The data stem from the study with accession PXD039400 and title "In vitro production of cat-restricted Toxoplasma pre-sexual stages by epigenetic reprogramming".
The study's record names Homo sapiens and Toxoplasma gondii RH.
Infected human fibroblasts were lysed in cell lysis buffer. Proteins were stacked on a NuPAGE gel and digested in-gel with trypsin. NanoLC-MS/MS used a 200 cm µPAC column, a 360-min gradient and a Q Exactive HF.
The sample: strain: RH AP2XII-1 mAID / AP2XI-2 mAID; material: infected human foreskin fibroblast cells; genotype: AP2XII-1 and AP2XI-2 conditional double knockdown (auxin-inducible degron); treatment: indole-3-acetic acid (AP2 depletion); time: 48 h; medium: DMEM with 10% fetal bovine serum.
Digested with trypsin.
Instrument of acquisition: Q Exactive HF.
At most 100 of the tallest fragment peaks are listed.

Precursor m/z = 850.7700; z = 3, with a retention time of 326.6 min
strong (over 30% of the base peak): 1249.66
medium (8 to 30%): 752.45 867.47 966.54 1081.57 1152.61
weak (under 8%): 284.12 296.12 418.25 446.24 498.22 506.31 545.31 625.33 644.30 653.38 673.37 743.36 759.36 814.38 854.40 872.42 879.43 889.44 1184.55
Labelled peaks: 506.31 (y4); 653.38 (y5 +F); 752.45 (y6 +V); 867.47 (y7 +D); 966.54 (y8 +V); 1081.57 (y9 +D); 1152.61 (y10 +A); 1249.66 (y11 +P); 625.33 (y11 2+); 446.24 (b4); 545.31 (b5 +V); 673.37 (b6 +Q); 889.44 (b8 +SE); 418.25 (y3-NH3); 872.42 (b8-NH3); 1184.55 (b11-H2O); 284.12 (internal-PAD); 498.22 (internal-PADVD)
Candidate sequences:
- LANFVQSEPESVPADVDVFALFR [secure]
Calculated mass: 2549.2802 Da
Precursor mass error: +3.1 ppm
Protein match: Vacuolar protein sorting-associated protein 35 (BN1205_102760, B6KFQ5)
Measured neutral mass: 2549.288 Da
Residues whose order the peaks leave open: L1-F4, S7-E8, P9-V12, A20-R23